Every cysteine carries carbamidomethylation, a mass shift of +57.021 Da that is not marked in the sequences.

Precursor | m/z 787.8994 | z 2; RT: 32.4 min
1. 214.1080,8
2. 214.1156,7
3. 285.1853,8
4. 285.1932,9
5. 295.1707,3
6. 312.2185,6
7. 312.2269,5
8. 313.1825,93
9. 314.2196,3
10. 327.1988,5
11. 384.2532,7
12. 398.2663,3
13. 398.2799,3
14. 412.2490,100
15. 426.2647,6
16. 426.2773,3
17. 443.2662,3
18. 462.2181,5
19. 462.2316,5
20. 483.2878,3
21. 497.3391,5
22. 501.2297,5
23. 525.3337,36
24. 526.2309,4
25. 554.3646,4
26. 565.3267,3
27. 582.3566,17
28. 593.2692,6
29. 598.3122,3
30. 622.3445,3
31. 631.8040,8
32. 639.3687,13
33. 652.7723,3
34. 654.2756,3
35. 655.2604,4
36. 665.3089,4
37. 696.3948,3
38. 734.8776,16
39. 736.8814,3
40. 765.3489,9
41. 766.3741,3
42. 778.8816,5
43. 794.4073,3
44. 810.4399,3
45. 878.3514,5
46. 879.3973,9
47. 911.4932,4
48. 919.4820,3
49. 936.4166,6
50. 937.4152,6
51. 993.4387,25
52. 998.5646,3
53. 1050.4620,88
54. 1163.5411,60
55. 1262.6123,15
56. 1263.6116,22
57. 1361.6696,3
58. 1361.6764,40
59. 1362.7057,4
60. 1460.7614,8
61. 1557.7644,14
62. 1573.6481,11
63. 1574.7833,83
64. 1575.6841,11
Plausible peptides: {"NVVVIGGGNTAMDTAR": "99%"}
Modified residues: none
Molecular formula: C64H111N21O23S
Monoisotopic mass: 1573.7882 Da
Mass error: -2.5 ppm
Bond coverage: 12 of 15
Observed mass: 1573.784 Da
Labelled peaks:
y4	462.2316
y5	593.2692
y7	765.3489
y8	879.3973
y9	936.4166
y10	993.4387
y11	1050.4620
y12	1163.5411
y13	1262.6123
y13(2+)	631.8040
y14	1361.6764
y15	1460.7614
b2	214.1156
b3	313.1825
b4	412.2490
b5	525.3337
b6	582.3566
b7	639.3687
b8	696.3948
b9	810.4399
b10	911.4932
b3-H2O	295.1707
b6-NH3	565.3267
b7-NH3	622.3445
a3	285.1932
a5	497.3391
a6	554.3646
p-H2O(2+)	778.8816
p	1574.7833
int(VVI)	312.2269
int(VIGG)	327.1988
y9 13C	937.4152
y13 13C	1263.6116

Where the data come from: Proteins were cut into peptides with trypsin.